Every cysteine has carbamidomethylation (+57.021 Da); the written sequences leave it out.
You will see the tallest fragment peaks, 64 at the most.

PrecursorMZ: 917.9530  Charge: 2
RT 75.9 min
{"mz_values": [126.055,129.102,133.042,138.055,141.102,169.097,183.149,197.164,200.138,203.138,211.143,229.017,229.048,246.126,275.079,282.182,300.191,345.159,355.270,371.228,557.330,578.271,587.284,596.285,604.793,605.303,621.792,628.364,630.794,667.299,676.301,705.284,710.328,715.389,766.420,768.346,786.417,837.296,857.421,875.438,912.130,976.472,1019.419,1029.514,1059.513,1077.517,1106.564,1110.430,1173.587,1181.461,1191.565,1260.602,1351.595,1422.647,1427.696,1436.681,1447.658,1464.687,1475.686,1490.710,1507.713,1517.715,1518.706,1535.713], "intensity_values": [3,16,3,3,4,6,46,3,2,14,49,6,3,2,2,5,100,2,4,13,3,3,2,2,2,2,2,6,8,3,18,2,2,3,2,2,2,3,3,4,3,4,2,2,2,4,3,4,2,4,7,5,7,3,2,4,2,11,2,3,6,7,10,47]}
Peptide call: KIISN[Deamidated]ASCTTNCLAPLA
Reliability: 95%
Formula: C76H131N21O27S2; Theoretical neutral mass: 1833.8965 Da; Precursor mass error: -2.7 ppm; Intensity explained: 79%; Bond coverage: 11 of 16; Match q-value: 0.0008; Protein match: Glyceraldehyde-3-phosphate dehydrogenase (GAPDH, P04406); Protein positions: 145-161; Measured neutral mass: 1833.891 Da; Order taken from the database: K1-I3, S4-N5, C8-T9, L16-A17
Matched peaks:
y3 300.191
int(PL) 211.143
b14 1535.713
int(PL-CO) 183.149
b12²⁺ 676.301
y2 203.138
y4 371.228
b13 1464.687
b14-H2O iso1 1518.706
b14-H2O 1517.715
b12 1351.595
b11 1191.565
a14 1507.713
b6 628.364
int(AP) 169.097
y3-H2O 282.182
int(AP-CO) 141.102
b9 976.472
b10 1077.517
b3 355.270
a13 1436.681
imm(C(cam)) 133.042
b7 715.389
b8-H2O 857.421
b5 557.330
b12-H2O²⁺ 667.299
int(NC) 275.079
b11-H2O²⁺ 587.284
b10-H2O 1059.513
int(CLA) 345.159
b13-NH3 1447.658
b11²⁺ 596.285

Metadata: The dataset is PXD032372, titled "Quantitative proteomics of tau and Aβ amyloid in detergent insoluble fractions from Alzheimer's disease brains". Origin (species): Homo sapiens. The sample: material: frontal cortex; clinical group: Alzheimer's disease. The peptides result from digestion with Lys-N. The fragmentation method was HCD, and the measurements were made on Orbitrap Eclipse.